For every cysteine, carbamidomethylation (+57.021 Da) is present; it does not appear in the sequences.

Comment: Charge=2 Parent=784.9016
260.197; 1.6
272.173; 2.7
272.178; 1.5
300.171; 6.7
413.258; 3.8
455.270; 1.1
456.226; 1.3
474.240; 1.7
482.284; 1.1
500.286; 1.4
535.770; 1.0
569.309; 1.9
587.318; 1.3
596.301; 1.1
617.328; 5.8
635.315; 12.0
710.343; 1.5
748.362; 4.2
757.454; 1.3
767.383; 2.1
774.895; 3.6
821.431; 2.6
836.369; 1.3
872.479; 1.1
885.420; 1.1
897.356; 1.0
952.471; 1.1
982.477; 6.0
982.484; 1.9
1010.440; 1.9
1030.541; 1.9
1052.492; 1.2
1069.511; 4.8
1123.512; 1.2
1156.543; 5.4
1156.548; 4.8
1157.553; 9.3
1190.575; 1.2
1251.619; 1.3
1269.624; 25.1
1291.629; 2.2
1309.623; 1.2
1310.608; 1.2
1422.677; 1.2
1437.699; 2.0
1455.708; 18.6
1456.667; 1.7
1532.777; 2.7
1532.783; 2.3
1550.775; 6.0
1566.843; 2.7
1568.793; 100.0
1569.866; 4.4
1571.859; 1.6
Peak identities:
mz,ion
260.20,y2
272.18,a2
300.17,b2
413.26,b3
500.29,b4
569.31,b5-H2O
587.32,b5
617.33,y6
635.32,y12^2+
748.36,y7
821.43,b7
885.42,y8
952.47,b8
982.48,y9
1052.49,y10-NH3
1069.51,y10
1156.54,y11
1251.62,y12-H2O
1269.62,y12
1422.68,b13
1437.70,y13-H2O
1455.71,y13
1568.79,p
Hits:
- IWLSSPHMGGNELK (99%)
PTMs: none | Elemental formula: C70H109N19O20S | Calculated mass: 1567.7817 Da | Bond coverage: 10 of 13 | Precursor neutral mass: 1567.789 Da | Order taken from the database: G9-E12

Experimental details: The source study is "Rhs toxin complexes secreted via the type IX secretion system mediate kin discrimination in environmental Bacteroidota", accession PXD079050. The sample originates from Chryseobacterium nematophagum. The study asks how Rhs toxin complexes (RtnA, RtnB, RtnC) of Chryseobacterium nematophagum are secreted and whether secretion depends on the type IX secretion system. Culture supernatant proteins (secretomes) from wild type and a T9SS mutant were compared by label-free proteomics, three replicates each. Recorded for this sample: material: culture supernatant (secreted proteins); time: overnight culture; extract: TCA precipitation. The proteins had been digested by trypsin. Run on timsTOF HT.